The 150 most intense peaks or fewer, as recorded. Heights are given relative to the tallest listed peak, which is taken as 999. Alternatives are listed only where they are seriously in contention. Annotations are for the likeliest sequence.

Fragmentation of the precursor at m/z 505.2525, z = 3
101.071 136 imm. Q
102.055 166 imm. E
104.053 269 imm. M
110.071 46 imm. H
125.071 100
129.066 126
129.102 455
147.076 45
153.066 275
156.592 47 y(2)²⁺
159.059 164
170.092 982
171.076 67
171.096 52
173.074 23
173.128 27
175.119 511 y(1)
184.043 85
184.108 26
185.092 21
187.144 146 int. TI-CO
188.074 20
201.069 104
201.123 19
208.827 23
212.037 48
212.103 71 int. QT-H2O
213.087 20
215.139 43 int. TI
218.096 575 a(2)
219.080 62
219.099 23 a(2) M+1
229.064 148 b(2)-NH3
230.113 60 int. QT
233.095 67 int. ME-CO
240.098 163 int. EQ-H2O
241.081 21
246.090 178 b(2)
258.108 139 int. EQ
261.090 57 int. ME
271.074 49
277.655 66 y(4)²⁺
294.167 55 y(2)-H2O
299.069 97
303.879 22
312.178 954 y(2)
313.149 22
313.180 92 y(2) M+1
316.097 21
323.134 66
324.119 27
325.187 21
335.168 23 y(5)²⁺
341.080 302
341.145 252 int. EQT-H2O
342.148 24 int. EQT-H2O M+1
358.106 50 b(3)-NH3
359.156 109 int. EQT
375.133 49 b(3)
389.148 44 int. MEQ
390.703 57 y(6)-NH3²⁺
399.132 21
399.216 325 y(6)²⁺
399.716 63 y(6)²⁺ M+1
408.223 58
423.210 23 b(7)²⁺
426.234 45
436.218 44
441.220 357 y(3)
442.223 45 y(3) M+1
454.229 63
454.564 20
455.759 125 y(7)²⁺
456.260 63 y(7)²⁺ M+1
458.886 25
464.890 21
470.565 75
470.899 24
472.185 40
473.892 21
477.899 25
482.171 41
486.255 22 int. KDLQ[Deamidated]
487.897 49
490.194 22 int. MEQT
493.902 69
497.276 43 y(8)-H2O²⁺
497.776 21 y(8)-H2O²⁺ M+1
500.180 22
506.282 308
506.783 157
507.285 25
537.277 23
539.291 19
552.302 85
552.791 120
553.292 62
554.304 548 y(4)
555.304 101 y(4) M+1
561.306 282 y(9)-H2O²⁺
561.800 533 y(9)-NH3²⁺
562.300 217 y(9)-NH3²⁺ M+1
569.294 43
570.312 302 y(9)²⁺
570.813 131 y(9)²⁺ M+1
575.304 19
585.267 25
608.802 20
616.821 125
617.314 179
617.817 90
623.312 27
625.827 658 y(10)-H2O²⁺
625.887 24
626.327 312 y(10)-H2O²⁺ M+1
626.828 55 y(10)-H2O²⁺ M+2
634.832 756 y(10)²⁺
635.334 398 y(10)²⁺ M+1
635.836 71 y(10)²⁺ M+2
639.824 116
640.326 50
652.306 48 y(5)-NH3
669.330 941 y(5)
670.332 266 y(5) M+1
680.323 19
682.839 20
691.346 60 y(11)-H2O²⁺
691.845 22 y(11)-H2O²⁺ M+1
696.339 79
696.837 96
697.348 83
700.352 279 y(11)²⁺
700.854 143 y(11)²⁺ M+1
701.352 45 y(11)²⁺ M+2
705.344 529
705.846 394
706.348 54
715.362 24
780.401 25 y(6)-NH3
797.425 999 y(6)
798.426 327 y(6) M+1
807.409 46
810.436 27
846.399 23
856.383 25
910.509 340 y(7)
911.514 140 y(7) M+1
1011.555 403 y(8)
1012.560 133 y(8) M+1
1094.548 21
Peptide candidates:
  NMEQTIKDLQ[Deamidated]HR (secure, 99%)
Modifications: deamidation on Q10
Precursor error: +0.1 ppm
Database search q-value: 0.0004
Measured neutral mass: 1512.736 Da
Order not fixed by the main ion series: none

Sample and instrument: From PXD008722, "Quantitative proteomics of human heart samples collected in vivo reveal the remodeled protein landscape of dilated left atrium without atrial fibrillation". This sample is of Homo sapiens origin. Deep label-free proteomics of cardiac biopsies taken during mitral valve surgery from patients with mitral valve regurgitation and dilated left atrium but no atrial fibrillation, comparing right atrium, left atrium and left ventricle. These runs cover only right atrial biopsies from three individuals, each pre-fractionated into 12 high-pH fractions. Recorded for this sample: material: right atrium biopsy; clinical group: mitral valve regurgitation; fraction: 1. The sample was digested using trypsin. Instrument: Q Exactive (fragmentation by HCD).